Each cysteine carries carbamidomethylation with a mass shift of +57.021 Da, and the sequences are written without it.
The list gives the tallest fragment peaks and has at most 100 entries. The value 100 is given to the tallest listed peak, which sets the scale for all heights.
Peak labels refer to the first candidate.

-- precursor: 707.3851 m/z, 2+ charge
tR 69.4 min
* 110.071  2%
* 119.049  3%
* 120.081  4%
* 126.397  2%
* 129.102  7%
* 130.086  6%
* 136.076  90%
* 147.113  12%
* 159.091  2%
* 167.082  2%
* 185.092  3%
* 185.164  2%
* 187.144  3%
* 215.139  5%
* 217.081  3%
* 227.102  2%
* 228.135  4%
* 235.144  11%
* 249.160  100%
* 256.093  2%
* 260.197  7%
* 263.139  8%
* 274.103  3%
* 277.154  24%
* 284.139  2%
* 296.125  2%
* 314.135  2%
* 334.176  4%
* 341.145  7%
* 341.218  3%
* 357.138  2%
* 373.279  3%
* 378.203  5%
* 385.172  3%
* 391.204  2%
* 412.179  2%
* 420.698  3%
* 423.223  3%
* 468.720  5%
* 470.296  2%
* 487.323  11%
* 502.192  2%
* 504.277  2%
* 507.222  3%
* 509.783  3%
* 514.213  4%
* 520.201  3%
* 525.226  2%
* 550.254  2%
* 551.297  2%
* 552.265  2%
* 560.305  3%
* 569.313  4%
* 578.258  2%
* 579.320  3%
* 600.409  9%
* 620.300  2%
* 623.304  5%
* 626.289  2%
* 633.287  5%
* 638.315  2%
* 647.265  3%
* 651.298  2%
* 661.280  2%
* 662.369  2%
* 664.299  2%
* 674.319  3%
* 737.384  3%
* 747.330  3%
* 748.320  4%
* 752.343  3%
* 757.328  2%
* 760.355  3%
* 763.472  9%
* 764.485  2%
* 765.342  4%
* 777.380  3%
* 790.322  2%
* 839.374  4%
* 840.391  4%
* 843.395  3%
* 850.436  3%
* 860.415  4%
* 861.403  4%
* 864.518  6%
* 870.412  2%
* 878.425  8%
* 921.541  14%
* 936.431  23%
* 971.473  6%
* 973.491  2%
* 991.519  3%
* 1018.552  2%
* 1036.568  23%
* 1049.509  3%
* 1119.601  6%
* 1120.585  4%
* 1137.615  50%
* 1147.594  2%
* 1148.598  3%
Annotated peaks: 147.113: y1 +K, 260.197: y2 +I, 373.279: y3 +I, 487.323: y4 +N, 600.409: y5 +L, 763.472: y6 +Y, 864.518: y7 +T, 921.541: y8 +G, 1036.568: y9 +N(+0.98), 1137.615: y10 +T, 569.313: y10(2+), 277.154: b2 +YI, 378.203: b3 +T, 550.254: b5 +N(+0.98)G, 651.298: b6 +T, 129.102: y1-18, 130.086: y1-17, 470.296: y4-17, 1018.552: y9-18, 509.783: y9-18(2+), 1119.601: y10-18, 1120.585: y10-17, 560.305: y10-18(2+), 633.287: b6-18, 249.160: a2, 623.304: a6, 187.144: int(IT-28), 215.139: int(IT), 217.081: int(TN(+0.98)), 228.135: int(LN), 256.093: int(TN(+0.98)G-18), 274.103: int(TN(+0.98)G), 341.218: int(LNI), 136.076: imm. Y
Best candidate: YITN(+0.98)GTYLNIIK (99%)
Precursor error: +0.4 ppm | Matched intensity: 66% | Bond coverage: 10 of 11 | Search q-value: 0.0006 | Neutral mass: 1412.756 Da

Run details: Derived from Segatella baroniae B14. Experimental condition: strain: B14; material: cells; medium: M2-B. Protease: trypsin. For these measurements the instrument was Q Exactive HF and fragmentation was done by HCD.